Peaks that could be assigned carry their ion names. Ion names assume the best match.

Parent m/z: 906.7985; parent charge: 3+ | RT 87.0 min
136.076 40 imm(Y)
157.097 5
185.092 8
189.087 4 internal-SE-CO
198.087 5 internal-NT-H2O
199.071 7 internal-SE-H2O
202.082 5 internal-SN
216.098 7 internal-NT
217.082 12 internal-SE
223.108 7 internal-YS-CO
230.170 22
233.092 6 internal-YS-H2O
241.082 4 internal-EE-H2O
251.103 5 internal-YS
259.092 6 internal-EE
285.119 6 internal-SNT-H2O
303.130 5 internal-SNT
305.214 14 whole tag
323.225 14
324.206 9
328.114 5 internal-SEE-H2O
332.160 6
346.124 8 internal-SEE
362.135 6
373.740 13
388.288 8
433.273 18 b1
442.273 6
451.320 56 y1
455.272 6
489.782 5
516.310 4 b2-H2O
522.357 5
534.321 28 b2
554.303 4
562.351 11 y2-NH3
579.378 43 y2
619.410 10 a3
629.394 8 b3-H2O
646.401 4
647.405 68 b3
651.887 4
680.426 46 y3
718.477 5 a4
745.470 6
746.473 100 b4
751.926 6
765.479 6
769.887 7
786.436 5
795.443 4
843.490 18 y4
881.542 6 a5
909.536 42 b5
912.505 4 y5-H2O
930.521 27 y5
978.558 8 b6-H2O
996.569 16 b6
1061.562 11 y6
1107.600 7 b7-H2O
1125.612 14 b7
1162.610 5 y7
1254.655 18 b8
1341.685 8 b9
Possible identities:
  [+304.2071]-QTIVYSEESNTTMSYTQK[+304.2071] (prob. 99%)
Chemical formula: C105[13C]14H190N24[15N]4O41S; Precursor mass error: +0.8 ppm; Protein match: Isoform 10 of Sorbin and SH3 domain-containing protein 2 (SORBS2, O94875-10); Organism: Homo sapiens; Order not fixed by the main ion series: N10-T11

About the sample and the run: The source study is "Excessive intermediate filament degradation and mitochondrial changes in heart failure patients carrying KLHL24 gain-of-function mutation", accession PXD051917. Sample organism: Homo sapiens. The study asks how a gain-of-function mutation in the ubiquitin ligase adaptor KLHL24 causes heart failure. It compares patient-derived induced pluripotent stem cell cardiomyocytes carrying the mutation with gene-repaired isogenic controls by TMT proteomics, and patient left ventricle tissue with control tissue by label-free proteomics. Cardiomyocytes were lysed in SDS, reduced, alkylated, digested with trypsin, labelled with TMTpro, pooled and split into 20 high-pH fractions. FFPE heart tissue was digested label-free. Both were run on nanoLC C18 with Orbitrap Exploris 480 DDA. The protease used was trypsin. The measurements used Orbitrap Exploris 480 as the mass spectrometer and HCD for fragmentation.